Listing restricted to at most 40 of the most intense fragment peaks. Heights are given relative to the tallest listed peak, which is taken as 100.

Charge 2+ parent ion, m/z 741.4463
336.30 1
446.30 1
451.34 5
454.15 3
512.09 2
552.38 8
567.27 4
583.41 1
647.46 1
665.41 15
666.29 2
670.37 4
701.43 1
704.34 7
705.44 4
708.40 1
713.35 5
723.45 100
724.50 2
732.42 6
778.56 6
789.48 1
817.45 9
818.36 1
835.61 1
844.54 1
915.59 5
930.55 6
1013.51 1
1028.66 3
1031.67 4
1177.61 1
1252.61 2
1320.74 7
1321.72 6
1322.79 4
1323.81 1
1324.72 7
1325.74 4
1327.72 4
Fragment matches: {"y1": 451.34, "y2": 552.38, "y3": 665.41, "y4": 778.56, "y5": 915.59, "y6": 1028.66, "b1": 454.15, "b2": 567.27, "b3": 704.34, "b4": 817.45, "b5": 930.55, "b6": 1031.67, "b6-H2O": 1013.51, "precursor-H2O(2+)": 732.42, "y3 M+1": 666.29, "b3 M+1": 705.44, "b4 M+1": 818.36}
Proposed peptides:
#1 (+304.21)-C(+45.99)LHILTK(+304.21) - 0.99
Modifications: a TMTpro tag on the N-terminus, methylthio (MMTS) blocking on C1 and a TMTpro tag on K7 | Calculated mass: 1480.8755 Da | Error: +1.7 ppm | Source protein: Coatomer subunit gamma-2 (COPG2, Q9UBF2) | Taxon: Homo sapiens | Precursor neutral mass: 1480.878 Da | Residues the ladder does not order: none

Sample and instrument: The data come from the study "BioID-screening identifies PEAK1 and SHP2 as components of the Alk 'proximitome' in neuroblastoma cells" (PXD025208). Taxonomy: Homo sapiens. Sample details: strain: neuroblastoma cell line expressing inducible ALK-BirA*; material: cells; extract: streptavidin pull-down of biotinylated proteins. The proteins were cleaved with trypsin. MS/MS on Orbitrap Fusion Lumos, fragmentation by CID. Fragment masses are of low resolution, good to about 0.5 m/z.